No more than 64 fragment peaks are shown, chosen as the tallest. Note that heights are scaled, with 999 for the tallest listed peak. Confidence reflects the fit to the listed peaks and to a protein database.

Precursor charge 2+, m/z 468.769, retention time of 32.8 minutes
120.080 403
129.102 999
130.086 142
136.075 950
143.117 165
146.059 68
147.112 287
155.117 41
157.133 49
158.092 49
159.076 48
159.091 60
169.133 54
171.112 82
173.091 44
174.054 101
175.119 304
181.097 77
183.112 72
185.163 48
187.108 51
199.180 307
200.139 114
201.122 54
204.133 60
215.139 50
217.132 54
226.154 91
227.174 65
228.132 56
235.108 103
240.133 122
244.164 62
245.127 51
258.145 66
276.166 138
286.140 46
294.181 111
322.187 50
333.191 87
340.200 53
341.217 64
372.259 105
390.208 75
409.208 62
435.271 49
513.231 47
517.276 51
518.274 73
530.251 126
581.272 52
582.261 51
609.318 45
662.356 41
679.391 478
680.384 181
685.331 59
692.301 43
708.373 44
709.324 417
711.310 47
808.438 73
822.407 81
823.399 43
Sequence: KEPFIFR (prob. 0.95)
Modified residues: none
Elemental formula: C46H69N11O10
Theoretical neutral mass: 935.5229 Da
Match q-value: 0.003
Neutral mass: 935.523 Da
What each peak is:
120.080 403 immonium F
129.102 999 ?
130.086 142 ?
136.075 950 ?
143.117 165 ?
146.059 68 ?
147.112 287 ?
155.117 41 ?
157.133 49 ?
158.092 49 y1-NH3
159.076 48 ?
159.091 60 ?
169.133 54 ?
171.112 82 ?
173.091 44 ?
174.054 101 ?
175.119 304 y1
181.097 77 ?
183.112 72 ?
185.163 48 ?
187.108 51 ?
199.180 307 ?
200.139 114 ?
201.122 54 ?
204.133 60 ?
215.139 50 ?
217.132 54 ?
226.154 91 ?
227.174 65 ?
228.132 56 ?
235.108 103 ?
240.133 122 b2-H2O
244.164 62 ?
245.127 51 ?
258.145 66 b2
276.166 138 ?
286.140 46 ?
294.181 111 ?
322.187 50 y2
333.191 87 ?
340.200 53 y5^2
341.217 64 ?
372.259 105 ?
390.208 75 ?
409.208 62 ?
435.271 49 y3
513.231 47 ?
517.276 51 ?
518.274 73 ?
530.251 126 ?
581.272 52 ?
582.261 51 ?
609.318 45 ?
662.356 41 ?
679.391 478 y5
680.384 181 ?
685.331 59 ?
692.301 43 ?
708.373 44 ?
709.324 417 ?
711.310 47 ?
808.438 73 y6
822.407 81 ?
823.399 43 ?

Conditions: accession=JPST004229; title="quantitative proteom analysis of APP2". Source species: Arabidopsis thaliana. Digestion: trypsin. Spectra were acquired by HCD fragmentation; the instrument was Orbitrap Exploris 480.